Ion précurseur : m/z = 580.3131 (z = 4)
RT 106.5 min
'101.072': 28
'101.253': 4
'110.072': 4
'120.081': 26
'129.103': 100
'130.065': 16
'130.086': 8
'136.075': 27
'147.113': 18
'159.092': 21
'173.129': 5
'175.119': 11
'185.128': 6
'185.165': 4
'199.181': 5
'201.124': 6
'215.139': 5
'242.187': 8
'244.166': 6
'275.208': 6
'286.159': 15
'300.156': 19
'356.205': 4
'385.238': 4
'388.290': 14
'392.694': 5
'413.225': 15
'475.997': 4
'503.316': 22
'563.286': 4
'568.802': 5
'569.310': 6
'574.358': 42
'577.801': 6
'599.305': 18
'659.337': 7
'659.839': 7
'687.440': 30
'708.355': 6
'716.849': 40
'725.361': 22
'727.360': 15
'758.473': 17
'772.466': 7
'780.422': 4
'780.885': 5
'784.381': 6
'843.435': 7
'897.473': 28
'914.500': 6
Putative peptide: RAQGWQGLKEYDQALADLKK
Reliability: 99%
PTMs: none; Formula: C103H164N30O31; Error: +2.3 ppm; Bond coverage: 16 of 19; Protein: Peptidyl-prolyl cis-trans isomerase D (PPID, Q08752); Position in protein: 313-332; Taxon: Homo sapiens; Observed mass: 2317.223 Da; Order not fixed by the main ion series: R1-Q3, K9-E10
Assigned peaks: 101.072 = imm(Q) | 129.103 = y1-H2O | 130.086 = y1-NH3 | 136.075 = imm(Y) | 147.113 = y1 | 159.092 = imm(W) | 185.128 = internal-AL | 242.187 = internal-LK | 275.208 = y2 | 300.156 = b5++ | 356.205 = b3 | 388.290 = y3 | 392.694 = b7++ | 413.225 = b4 | 503.316 = y4 | 568.802 = b10-H2O++ | 574.358 = y5 | 577.801 = b10++ | 599.305 = b5 | 659.337 = b11++ | 659.839 = b11++ isotope | 687.440 = y6 | 716.849 = b12++ | 727.360 = b6 | 758.473 = y7 | 780.885 = b13++ | 784.381 = b7 | 897.473 = b8

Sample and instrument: The origin of the sample is Homo sapiens. Conditions of this sample: material: peripheral blood mononuclear cells; treatment: inflammatory stimulation plus dexamethasone; extract: cytoplasmic proteins. Protein digestion was performed with trypsin. These are HCD spectra.